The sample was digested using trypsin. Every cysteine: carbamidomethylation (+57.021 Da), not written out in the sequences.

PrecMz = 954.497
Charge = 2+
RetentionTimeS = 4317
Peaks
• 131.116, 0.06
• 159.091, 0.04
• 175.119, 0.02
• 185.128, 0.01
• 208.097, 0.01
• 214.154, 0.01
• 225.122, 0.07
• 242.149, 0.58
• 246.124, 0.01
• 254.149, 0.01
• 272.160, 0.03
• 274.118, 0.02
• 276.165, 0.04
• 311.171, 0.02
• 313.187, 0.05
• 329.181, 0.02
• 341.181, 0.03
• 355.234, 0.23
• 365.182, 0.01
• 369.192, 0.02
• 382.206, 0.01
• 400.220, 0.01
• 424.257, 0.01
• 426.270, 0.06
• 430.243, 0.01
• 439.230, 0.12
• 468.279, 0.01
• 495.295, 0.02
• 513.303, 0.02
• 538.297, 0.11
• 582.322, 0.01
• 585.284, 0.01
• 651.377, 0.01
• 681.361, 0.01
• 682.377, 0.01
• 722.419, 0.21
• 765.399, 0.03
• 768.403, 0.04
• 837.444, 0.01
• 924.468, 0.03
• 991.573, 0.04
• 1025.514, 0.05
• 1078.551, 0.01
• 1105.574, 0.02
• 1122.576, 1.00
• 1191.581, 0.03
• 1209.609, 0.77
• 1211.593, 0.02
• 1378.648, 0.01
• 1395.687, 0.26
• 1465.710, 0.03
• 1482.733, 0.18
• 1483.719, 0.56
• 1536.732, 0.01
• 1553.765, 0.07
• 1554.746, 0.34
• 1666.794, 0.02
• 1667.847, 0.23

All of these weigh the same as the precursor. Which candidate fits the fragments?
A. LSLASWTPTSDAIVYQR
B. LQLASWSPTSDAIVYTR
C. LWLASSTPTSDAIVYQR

Answer: B
Matched b and y ions per candidate: 1 for A, 16 for B and 1 for C.

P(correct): 0.99
Labelled peaks: 175.119 [y(1)], 276.165 [y(2)], 439.230 [y(3)], 538.297 [y(4)], 651.377 [y(5)], 722.419 [y(6)], 837.444 [y(7)], 924.468 [y(8)], 1122.576 [y(10)], 1209.609 [y(11)], 1395.687 [y(12)], 1553.765 [y(14)], 242.149 [b(2)], 355.234 [b(3)], 426.270 [b(4)], 513.303 [b(5)], 1536.732 [y(14)-NH3], 225.122 [b(2)-NH3], 495.295 [b(5)-H2O], 768.403 [b(7)-H2O], 214.154 [a(2)], 185.128 [internal-LA], 246.124 [internal-SW-CO], 254.149 [internal-LAS-H2O], 272.160 [internal-LAS], 274.118 [internal-SW], 313.187 [internal-QLA], 400.220 [internal-QLAS], 585.284 [internal-PTSDAI], 159.091 [Imm-W]